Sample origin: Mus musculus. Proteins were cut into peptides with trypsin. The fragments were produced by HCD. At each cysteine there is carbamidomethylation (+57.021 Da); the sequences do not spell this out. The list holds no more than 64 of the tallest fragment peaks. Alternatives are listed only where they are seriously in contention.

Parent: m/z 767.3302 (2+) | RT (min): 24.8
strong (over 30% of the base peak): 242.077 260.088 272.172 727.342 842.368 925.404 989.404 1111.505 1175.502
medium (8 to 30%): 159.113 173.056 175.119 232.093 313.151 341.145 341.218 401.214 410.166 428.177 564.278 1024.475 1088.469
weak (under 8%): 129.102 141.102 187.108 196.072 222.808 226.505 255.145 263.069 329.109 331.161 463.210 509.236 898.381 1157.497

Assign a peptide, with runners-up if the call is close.
DGSVSVM(+15.99)DYYEPR
Certainty: high

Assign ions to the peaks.
272.172 [y_2]; 1111.505 [y_9-CH4SO]; 1175.502 [y_9]; 260.088 [b_3]; 242.077 [b_3-H2O]; 925.404 [y_7-CH4SO]; 842.368 [y_6]; 989.404 [y_7]; 727.342 [y_5]; 1024.475 [y_8-CH4SO]; 564.278 [y_4]; 341.145 [b_4-H2O]; 1088.469 [y_8]; 159.113 [internal SV-CO]; 173.056 [b_2]; 401.214 [y_3]; 428.177 [b_5-H2O]; 175.119 [y_1]; 232.093 [a_3]; 255.145 [y_2-NH3]; 187.108 [internal SV]; 263.069 [internal M(+15.99)D]; 331.161 [internal GSVS]; 1157.497 [y_9-H2O]